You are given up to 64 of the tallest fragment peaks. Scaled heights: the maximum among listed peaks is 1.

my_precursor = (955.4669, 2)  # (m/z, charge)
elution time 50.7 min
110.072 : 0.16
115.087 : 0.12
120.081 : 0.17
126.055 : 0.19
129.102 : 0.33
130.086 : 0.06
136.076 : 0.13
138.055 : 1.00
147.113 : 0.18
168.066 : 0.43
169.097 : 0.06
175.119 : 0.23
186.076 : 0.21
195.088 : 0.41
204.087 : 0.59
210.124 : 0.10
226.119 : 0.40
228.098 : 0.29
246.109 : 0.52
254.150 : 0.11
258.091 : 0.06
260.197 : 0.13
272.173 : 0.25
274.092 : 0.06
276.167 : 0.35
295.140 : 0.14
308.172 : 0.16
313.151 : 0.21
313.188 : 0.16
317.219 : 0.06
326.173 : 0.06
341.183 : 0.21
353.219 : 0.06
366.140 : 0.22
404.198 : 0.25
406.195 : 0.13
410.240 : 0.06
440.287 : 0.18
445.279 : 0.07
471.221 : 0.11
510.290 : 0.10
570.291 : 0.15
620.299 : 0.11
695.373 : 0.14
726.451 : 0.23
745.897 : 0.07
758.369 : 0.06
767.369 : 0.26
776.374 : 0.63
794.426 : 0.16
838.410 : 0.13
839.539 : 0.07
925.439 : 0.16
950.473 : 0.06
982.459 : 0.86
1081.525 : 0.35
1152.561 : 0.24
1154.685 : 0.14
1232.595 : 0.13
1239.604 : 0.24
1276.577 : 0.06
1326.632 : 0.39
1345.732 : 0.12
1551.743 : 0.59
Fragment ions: immonium F (120.08) | y1 (175.12) | internal PQ (226.12) | b3-H2O (228.10) | b3 (246.11) | y2 (276.17) | internal PQS-H2O (295.14) | internal PQS (313.15) | b4-H2O (341.18) | internal PQSSA (471.22) | internal PQSSAV (570.29) | y5 (620.30) | b8 (758.37) | y6 (767.37) | y15++ (776.37) | y7 (838.41) | y8 (925.44) | y9 (982.46) | y10 (1081.53) | y11 (1152.56) | y12 (1239.60) | y13 (1326.63) | y15 (1551.74)
Assignment: SGTLPQSSAVGSAFTQDTR
How sure: 99%
Modifications: none | Precursor error: +0.8 ppm | Backbone bonds with an ion: 13 of 18 | Protein: Protein LSM14 homolog A (LSM14A, Q8ND56) | Residues: 153-171 | Organism: Homo sapiens | Observed mass: 1908.919 Da | Order not shown by the fragments: S1-T3, P5-Q6, T15-D17

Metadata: Derived from Homo sapiens. Sample conditions: material: kidney tissue; method: LC-MS/MS, Q Exactive HF. Fragment ions were generated by HCD.